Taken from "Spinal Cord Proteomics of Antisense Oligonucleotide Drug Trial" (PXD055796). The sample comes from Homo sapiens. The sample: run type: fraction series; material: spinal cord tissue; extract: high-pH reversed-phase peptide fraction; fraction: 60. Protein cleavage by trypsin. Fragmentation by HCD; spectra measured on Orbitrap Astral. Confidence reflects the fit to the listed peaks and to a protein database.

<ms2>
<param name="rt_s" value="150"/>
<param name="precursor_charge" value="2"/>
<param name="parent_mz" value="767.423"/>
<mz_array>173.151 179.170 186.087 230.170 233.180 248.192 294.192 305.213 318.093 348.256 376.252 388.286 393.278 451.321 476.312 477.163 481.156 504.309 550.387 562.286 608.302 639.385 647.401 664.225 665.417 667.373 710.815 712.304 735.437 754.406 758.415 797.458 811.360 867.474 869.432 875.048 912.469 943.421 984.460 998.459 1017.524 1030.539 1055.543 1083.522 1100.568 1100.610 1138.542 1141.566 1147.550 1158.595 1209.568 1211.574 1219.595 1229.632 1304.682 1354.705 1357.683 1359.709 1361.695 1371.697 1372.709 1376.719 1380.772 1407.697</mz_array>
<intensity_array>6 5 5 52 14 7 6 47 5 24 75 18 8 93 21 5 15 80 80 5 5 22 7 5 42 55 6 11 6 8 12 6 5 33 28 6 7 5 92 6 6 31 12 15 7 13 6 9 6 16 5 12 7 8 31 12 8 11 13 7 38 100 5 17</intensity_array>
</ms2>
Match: (+304.21)-AQYSDDVK(+304.21) (prob. 99%)
PTMs: a TMTpro tag on the N-terminus and a TMTpro tag on K8; Chemical formula: C55[13C]14H110N12[15N]4O22; Theoretical neutral mass: 1532.8332 Da; Bonds covered: 7 of 7; From protein: Collagen alpha-3(VI) chain (COL6A3, P12111); Species: Homo sapiens; Cleavage: one end was not made by the enzyme; Order not shown by the fragments: none
Matched peaks: [(451.321, "y1"), (550.387, "y2"), (665.417, "y3"), (867.474, "y5"), (1030.539, "y6"), (1158.595, "y7"), (376.252, "b1"), (504.309, "b2"), (667.373, "b3"), (754.406, "b4"), (869.432, "b5"), (984.460, "b6"), (1083.522, "b7"), (647.401, "y3-18"), (1141.566, "y7-17"), (348.256, "a1"), (476.312, "a2"), (639.385, "a3"), (758.415, "precursor-18^2"), (318.093, "internal-SDD"), (481.156, "internal-YSDD"), (305.213, "intact tag")]